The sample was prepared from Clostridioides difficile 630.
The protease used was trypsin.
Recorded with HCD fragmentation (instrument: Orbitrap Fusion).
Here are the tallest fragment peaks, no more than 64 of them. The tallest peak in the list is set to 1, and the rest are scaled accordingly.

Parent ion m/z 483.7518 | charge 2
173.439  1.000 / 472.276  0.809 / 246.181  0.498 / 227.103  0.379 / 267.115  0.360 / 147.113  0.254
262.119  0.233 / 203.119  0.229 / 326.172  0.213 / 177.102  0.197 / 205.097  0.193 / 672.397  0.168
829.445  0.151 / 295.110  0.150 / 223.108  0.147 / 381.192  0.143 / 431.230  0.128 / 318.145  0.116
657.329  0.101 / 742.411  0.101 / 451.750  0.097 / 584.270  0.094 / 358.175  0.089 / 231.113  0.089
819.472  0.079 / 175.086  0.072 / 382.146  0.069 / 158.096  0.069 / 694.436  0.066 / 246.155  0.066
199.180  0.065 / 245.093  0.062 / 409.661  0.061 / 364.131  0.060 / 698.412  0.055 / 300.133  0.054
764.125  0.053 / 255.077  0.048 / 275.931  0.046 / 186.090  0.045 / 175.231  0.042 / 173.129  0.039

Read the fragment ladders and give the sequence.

The neutral mass is 965.489 Da for the 2+ precursor at m/z 483.7518.

We read the y series from the C-terminus, starting from water plus a proton (19.018):
y1 147.113: +128.095 = K
y2 246.181: +99.068 = V
y4 472.276: +226.095 = a gap that may be E + P (this step gives no order)
y6 672.397: +200.121 = a gap that may be L/I + S, or T + V (this step gives no order)
y7 819.472: +147.075 = F
Subtracting the last y ion from MH+: 147.02 = M(+15.99)

With a proton (1.007) as the starting point, the b ladder from the N-terminus reads:
b2 295.110: +294.103 = a gap that may be F + M(+15.99), or M + Y (this step gives no order)
b3 382.146: +87.036 = S

Between the cleavages of b 382.146 and y 472.276, by the precursor mass: 113.08 = L/I

Putting the steps together: M[Oxidation]FSL<226.095>VK. This is not a full sequence. Any L could be I.

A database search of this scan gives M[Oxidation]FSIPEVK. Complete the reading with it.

226.095 Da is PE, whose residues add up to 226.095.
Whole peptide: calculated 965.489 Da, measured 965.489.

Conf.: almost certain, 99%
Fragment matches: 147.113 y(1) | 231.113 b(2)-CH4SO | 246.181 y(2) | 267.115 a(2) | 295.110 b(2) | 318.145 b(3)-CH4SO | 326.172 int PEV | 364.131 b(3)-H2O | 382.146 b(3) | 431.230 b(4)-CH4SO | 451.750 precursor-CH4SO²⁺ | 472.276 y(4) | 657.329 b(6)-CH4SO | 672.397 y(6) | 819.472 y(7)